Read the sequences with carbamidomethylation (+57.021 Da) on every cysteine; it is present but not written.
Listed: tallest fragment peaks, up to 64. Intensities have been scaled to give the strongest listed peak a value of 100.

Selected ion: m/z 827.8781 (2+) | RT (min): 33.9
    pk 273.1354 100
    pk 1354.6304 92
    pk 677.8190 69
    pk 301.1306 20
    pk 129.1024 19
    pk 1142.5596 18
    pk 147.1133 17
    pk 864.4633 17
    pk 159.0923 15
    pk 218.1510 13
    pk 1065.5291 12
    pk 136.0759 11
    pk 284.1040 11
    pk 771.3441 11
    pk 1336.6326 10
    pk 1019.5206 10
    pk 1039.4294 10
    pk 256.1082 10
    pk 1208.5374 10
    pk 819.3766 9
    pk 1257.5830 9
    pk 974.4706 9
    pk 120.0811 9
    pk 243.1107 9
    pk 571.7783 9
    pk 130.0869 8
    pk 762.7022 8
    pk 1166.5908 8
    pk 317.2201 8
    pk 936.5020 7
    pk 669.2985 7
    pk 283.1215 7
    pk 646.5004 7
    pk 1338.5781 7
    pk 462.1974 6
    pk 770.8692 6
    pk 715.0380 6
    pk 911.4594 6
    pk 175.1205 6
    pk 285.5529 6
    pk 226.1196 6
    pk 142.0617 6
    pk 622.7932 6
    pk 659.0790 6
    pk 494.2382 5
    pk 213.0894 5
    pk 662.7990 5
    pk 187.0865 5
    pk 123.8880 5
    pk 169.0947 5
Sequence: NWPDYDERFDVAK
Estimated probability: 0.99
Mods: none
Error: -0.4 ppm
Bonds covered: 8 of 12
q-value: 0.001
Observed mass: 1653.742 Da
Order taken from the database: Y5-D6, E7-D10
What each peak is:
273.1354  a2
1354.6304  y11
677.8190  y11²⁺
301.1306  b2
129.1024  y1-H2O
1142.5596  y9
147.1133  y1
864.4633  y7
159.0923  imm(W)
218.1510  y2
136.0759  imm(Y)
284.1040  b2-NH3
1336.6326  y11-H2O
819.3766  precursor-NH3²⁺
1257.5830  y10
120.0811  imm(F)
571.7783  y9²⁺
130.0869  y1-NH3
317.2201  y3
283.1215  b2-H2O
770.8692  y12²⁺
213.0894  int. PD

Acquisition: Proteolytic enzyme: trypsin. The measurements used LTQ Orbitrap Elite as the mass spectrometer and HCD for fragmentation.